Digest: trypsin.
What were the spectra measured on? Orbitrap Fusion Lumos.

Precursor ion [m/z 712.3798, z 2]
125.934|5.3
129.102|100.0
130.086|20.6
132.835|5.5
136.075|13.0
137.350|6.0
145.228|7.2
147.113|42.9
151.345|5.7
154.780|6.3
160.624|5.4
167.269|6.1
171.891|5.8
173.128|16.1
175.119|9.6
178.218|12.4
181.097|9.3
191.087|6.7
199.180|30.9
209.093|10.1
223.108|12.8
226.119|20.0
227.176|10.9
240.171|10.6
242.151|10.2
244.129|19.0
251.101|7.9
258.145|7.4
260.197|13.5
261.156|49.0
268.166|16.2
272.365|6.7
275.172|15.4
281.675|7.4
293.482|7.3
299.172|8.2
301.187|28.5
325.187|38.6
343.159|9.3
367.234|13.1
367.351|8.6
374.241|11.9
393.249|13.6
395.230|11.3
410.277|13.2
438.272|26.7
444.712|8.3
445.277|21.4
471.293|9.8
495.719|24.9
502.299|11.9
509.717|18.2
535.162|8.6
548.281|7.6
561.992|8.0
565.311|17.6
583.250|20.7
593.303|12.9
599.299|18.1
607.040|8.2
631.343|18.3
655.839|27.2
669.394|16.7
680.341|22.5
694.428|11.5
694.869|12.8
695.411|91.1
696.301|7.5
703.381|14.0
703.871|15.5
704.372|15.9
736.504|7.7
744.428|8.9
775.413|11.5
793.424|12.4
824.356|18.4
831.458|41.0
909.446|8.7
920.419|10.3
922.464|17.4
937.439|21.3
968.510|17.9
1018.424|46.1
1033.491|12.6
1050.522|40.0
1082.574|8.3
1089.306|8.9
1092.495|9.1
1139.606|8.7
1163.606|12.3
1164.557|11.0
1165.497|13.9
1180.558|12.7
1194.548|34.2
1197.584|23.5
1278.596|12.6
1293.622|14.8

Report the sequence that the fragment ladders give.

Precursor m/z = 712.3798, charge = 2+, neutral mass = 1422.745 Da.

y series, C-terminal end first, starting from the mass of water plus a proton (19.018):
y1 147.113: +128.095 = K
y2 261.156: +114.043 = N
y3 374.241: +113.085 = L/I
y4 502.299: +128.058 = Q
y5 631.343: +129.044 = E
y6 744.428: +113.085 = L/I
y7 831.458: +87.030 = S
y8 968.510: +137.052 = H
y10 1197.584: +229.074 = a gap (could be D + N, in either order)
From the end of the y ladder to the whole peptide (MH+): 226.17 = possibly L/I + L/I

b series, N-terminal end first, starting from the mass of a proton (1.007):
b2 227.176: +226.169 = possibly L/I + L/I
b(n) 593.303: +366.127 = a gap, not read here
b(n) 680.341: +87.038 = S
b(n) 793.424: +113.083 = L/I
b(n) 922.464: +129.040 = E
b(n) 1050.522: +128.058 = Q
b(n) 1163.606: +113.084 = L/I
Delta mass, final b ion to full peptide (MH+ minus water): 242.14 = a gap (could be E + L/I, or K + N, in either order)

Partial sequence: {226.169}{229.074}HSLEQLNK. L = Leu or Ile.

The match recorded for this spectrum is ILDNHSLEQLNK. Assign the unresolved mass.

- IL: calculated 226.168, observed 226.169
- DN: calculated 229.070, observed 229.074
Total: 1422.747 Da calculated, 1422.745 Da from the precursor.

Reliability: 0.99
Fragment assignments:
  147.11 y1 +K
  261.16 y2 +N
  374.24 y3 +L
  502.30 y4 +Q
  631.34 y5 +E
  744.43 y6 +L
  831.46 y7 +S
  968.51 y8 +H
  1197.58 y10 +DN
  599.30 y10++
  655.84 y11++ +L
  227.18 b2 +IL
  593.30 b5 +DNH
  680.34 b6 +S
  793.42 b7 +L
  922.46 b8 +E
  1050.52 b9 +Q
  1163.61 b10 +L
  129.10 y1-H2O
  130.09 y1-NH3
  244.13 y2-NH3
  1180.56 y10-NH3
  775.41 b7-H2O
  1033.49 b9-NH3
  199.18 a2
  565.31 a5
  703.38 precursor-H2O++
  703.87 precursor-NH3++
  343.16 LDN internal
  704.37 precursor-NH3++ M+1